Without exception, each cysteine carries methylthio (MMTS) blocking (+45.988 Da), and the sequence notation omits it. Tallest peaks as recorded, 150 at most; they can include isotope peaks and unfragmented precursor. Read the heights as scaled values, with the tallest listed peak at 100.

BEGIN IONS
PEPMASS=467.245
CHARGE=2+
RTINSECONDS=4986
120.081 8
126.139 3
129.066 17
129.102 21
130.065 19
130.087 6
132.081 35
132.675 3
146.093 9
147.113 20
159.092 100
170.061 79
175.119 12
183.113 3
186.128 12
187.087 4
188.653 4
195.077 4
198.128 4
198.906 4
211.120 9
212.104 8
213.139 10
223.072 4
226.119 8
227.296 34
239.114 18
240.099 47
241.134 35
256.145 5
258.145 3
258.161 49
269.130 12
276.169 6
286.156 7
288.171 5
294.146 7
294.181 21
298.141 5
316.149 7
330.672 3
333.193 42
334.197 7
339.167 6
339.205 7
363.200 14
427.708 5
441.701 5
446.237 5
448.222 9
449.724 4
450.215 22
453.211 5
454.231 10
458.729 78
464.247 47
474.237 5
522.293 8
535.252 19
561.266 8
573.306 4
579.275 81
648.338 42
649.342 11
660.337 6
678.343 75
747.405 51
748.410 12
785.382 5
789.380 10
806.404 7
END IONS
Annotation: 147.113: y1 +K | 333.193: y2 +W | 448.222: y3 +D | 535.252: y4 +S | 648.338: y5 +L | 747.405: y6 +V | 286.156: b2 +WV | 129.102: y1-H2O | 130.087: y1-NH3 | 258.161: a2 | 458.729: p-NH3 2+ | 298.141: internal LSD-H2O | 316.149: internal LSD | 159.092: W immonium | 334.197: y2 isotope | 649.342: y5 isotope | 748.410: y6 isotope
Rank 1: WVLSDWK (prob. 0.99)
Chemical formula: C46H64N10O11 | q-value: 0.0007 | Order not fixed by the main ion series: none

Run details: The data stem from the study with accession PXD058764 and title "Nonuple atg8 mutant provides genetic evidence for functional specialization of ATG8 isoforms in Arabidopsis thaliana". The sample under study is from Arabidopsis thaliana. Sample conditions: strain: Col-0; material: seedlings, 7-day-old; extract: streptavidin pull-down of biotinylated proteins, on-bead trypsin digest. The peptides come from proteins digested with trypsin. The instrument was Orbitrap Exploris 480, and the fragmentation method was HCD.